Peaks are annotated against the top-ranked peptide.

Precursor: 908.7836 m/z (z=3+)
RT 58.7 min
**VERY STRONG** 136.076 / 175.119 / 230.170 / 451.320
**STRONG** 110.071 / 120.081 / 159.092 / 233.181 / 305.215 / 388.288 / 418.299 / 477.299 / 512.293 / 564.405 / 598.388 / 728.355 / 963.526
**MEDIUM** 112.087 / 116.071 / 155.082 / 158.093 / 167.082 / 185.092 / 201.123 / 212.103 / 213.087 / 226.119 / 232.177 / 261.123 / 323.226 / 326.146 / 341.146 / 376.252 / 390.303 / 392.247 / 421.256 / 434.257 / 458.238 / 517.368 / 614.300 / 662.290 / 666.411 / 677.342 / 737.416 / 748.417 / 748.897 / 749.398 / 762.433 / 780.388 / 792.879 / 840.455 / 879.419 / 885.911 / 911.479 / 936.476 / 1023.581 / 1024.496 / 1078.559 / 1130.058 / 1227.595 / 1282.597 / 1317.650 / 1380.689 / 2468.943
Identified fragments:
y(1)+ +R	175.12
y(3)+ +FV	421.26
y(9)+	963.53
y(10)+ +D	1078.56
y(13)++ +VYR	748.90
y(18)++	1024.50
b(1)+ +[TMTpro]-E	434.26
b(4)+ +AGD	677.34
b(6)+ +VC	879.42
y(1)-NH3+	158.09
y(12)-NH3+	1380.69
a(2)+	477.30
immonium R-NH3	112.09
immonium F	120.08
immonium Y	136.08
tag ion	305.22
y(13)++ 13C	749.40
Best candidate: [TMTpro]-EAGDVCYADVYRDGTGVVEFVR
Estimated probability: 0.90
Modifications: a TMTpro tag on the N-terminus; Formula: C113[13C]7H183N29[15N]2O39S; Error: +3.8 ppm; Matched intensity: 34%; Backbone bonds with an ion: 8 of 21; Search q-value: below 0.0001; Taxon: Homo sapiens; Precursor neutral mass: 2723.329 Da; Order not shown by the fragments: A2-D4, V5-C6, Y7-D9, V10-R12, G14-E19, F20-V21

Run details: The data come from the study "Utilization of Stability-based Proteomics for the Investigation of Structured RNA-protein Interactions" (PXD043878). The sample originates from Homo sapiens. Conditions of this sample: strain: LNCaP; material: nuclear lysate. Proteins were subjected to digestion with trypsin. Tandem mass spectra were obtained on Orbitrap Exploris 480 by means of HCD fragmentation.